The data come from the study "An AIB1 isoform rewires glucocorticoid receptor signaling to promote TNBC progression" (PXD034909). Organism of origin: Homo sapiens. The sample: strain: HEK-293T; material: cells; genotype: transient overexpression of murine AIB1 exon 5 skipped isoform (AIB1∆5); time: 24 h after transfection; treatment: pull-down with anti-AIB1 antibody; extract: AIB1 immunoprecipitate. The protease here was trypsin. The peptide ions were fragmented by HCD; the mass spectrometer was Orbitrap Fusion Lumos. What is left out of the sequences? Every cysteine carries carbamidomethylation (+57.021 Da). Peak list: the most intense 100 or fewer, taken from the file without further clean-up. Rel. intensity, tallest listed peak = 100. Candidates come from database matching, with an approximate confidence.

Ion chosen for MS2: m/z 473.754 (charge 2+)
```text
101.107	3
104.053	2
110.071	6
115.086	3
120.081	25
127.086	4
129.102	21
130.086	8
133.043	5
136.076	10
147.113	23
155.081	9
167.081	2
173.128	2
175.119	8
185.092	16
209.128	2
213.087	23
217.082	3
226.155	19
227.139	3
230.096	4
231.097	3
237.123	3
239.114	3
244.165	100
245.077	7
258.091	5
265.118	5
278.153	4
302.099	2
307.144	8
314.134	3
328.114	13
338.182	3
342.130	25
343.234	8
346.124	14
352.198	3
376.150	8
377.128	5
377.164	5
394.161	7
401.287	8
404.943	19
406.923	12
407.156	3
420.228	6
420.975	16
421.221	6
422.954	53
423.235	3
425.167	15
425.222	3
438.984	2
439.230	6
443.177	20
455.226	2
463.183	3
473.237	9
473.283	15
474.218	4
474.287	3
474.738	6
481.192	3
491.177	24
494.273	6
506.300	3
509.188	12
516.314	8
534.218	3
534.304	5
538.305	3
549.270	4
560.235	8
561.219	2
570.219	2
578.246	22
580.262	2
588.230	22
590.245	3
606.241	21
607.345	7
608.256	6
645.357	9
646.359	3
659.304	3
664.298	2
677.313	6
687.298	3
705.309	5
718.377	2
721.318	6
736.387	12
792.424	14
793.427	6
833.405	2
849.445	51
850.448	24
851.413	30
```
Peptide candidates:
- PGFEDIIR: 0.95
Modified residues: none
Formula: C43H67N11O13
Calculated mass: 945.4920 Da
Explained intensity: 17%
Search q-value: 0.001
Observed mass: 945.493 Da
Order taken from the database: none
Peak assignments: 120.081 immonium F; 127.086 a2; 155.081 b2; 175.119 y1; 401.287 y3; 516.314 y4; 645.357 y5; 646.359 y5 isotope; 659.304 b6; 792.424 y6; 793.427 y6 isotope; 849.445 y7; 850.448 y7 isotope